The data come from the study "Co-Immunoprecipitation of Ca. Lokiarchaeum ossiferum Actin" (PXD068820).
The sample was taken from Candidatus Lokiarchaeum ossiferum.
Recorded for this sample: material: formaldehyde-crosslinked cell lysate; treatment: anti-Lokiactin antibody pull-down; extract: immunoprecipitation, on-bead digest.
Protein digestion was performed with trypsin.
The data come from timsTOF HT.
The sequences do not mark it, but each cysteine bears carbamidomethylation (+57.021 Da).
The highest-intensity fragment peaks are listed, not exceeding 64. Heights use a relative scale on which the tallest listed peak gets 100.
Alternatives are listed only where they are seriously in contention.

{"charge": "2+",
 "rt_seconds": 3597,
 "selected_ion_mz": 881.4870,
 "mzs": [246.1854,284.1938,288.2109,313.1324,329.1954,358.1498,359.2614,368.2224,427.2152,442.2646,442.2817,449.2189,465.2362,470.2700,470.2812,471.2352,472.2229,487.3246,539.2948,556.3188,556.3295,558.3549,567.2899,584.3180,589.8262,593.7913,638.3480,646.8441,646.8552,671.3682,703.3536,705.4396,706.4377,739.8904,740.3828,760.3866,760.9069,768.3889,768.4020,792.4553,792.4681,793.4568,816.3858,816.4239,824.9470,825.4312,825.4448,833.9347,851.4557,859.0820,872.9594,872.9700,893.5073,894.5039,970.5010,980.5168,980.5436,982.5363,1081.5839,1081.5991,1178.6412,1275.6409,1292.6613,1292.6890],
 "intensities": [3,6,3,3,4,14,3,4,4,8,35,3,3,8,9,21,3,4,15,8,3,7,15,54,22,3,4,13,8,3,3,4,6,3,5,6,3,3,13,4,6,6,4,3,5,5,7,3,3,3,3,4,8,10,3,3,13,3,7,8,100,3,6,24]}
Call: ILGWNPTSTSFAQLVK [0.99]
PTMs: none
Monoisotopic mass: 1760.9461 Da
Share of listed intensity explained: 71%
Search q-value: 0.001
Protein's organism: Candidatus Lokiarchaeum
Order not shown by the fragments: V15-K16
Matched peaks:
246.19 → y2
284.19 → b3
358.15 → int GWN
359.26 → y3
442.28 → a4
470.28 → b4
471.24 → int LGWN
487.32 → y4
556.33 → a5
558.35 → y5
567.29 → b5-NH3
584.32 → b5
589.83 → y11^2
646.84 → y12^2
705.44 → y6
739.89 → y13^2
768.40 → y14^2
792.46 → y7
816.42 → y15-NH3^2
824.95 → y15^2
825.44 → y15^2+i
851.46 → b8-H2O
872.97 → p-NH3^2
893.51 → y8
970.50 → b9
980.54 → y9
1081.58 → y10
1178.64 → y11
1275.64 → b12
1292.69 → y12